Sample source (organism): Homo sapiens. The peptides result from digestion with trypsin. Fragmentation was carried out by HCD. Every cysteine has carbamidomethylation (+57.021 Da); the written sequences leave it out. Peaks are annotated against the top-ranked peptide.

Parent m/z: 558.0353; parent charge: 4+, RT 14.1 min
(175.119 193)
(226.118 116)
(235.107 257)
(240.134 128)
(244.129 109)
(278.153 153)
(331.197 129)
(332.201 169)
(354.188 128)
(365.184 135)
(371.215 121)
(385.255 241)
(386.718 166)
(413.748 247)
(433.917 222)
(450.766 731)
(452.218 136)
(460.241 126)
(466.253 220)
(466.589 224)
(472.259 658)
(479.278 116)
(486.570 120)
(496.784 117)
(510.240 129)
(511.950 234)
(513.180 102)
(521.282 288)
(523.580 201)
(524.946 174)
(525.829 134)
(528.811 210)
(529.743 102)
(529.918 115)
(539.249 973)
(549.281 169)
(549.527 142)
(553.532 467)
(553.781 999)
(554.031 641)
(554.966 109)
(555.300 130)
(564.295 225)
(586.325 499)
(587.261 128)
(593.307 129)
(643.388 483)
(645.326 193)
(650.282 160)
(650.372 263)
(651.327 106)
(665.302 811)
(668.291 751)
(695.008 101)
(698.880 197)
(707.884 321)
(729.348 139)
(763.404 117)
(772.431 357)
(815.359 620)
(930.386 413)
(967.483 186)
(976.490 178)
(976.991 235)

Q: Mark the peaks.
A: {"278.153": "y2 +MK", "365.184": "y3 +S", "452.218": "y4 +S", "539.249": "y5 +S", "668.291": "y6 +E", "815.359": "y7 +F", "930.386": "y8 +D", "529.743": "y9++ +K", "587.261": "y10++ +D", "665.302": "y12++ +GV", "729.348": "y13++ +K", "486.570": "y13+++", "643.388": "b5", "772.431": "b6 +E", "386.718": "b6++", "450.766": "b7++ +K", "479.278": "b8++ +G", "528.811": "b9++ +V", "586.325": "b10++ +D", "650.372": "b11++ +K", "433.917": "b11+++", "707.884": "b12++ +D", "472.259": "b12+++", "521.282": "b13+++ +F", "564.295": "b14+++ +E", "593.307": "b15+++ +S", "976.490": "b17++ +SS", "651.327": "b17+++", "695.008": "b18+++ +M", "650.282": "y6-H2O", "698.880": "b12-H2O++", "967.483": "b17-H2O++", "553.532": "parent-H2O++++", "553.781": "parent-NH3++++", "244.129": "int(DK)", "554.031": "parent-NH3++++ 13C", "976.991": "b17++ 13C"}

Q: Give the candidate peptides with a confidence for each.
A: KRKTEEKGVDKDFESSSMK
Chance of being right: 99%

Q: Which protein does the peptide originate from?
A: E3 ubiquitin-protein ligase RBBP6 (RBBP6, Q7Z6E9), residues 1148 to 1166.

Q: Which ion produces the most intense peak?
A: Peak at m/z 553.781, assigned parent-NH3++++: the whole peptide after loss of ammonia.

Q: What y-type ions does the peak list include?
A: y2, y3, y4, y5, y6, y7, y8, y9, y10, y12 and y13.